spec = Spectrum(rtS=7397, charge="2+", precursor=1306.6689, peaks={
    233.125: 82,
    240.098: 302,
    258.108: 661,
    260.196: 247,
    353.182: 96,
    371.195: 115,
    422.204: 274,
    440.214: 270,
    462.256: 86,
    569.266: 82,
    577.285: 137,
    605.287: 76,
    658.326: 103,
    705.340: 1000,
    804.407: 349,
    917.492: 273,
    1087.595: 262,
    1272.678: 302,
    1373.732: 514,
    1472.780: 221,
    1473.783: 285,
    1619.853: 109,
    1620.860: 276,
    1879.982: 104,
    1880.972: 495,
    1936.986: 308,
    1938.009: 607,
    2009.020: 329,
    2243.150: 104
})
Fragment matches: 240.098 b2-H2O, 258.108 b2, 260.196 y2, 353.182 b3-H2O, 371.195 b3, 440.214 b4-H2O, 462.256 y4, 577.285 y5, 605.287 b5, 658.326 b6-H2O, 705.340 y7, 804.407 y8, 917.492 y9, 1087.595 y11, 1272.678 y13, 1373.732 y14, 1472.780 y15, 1473.783 y15 iso1, 1619.853 y16, 1879.982 y18, 1936.986 y19
Putative IDs:
* EQISFAGPYFVTGQGLLVGADSDIK (high, 99%)
Monoisotopic mass: 2611.3170 Da; Error: +2.4 ppm; Neutral mass: 2611.323 Da

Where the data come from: The biological source of the sample is Microbacterium sp. Sample details: strain: Viu2A. The protease used was trypsin. MS instrument: Q Exactive HF.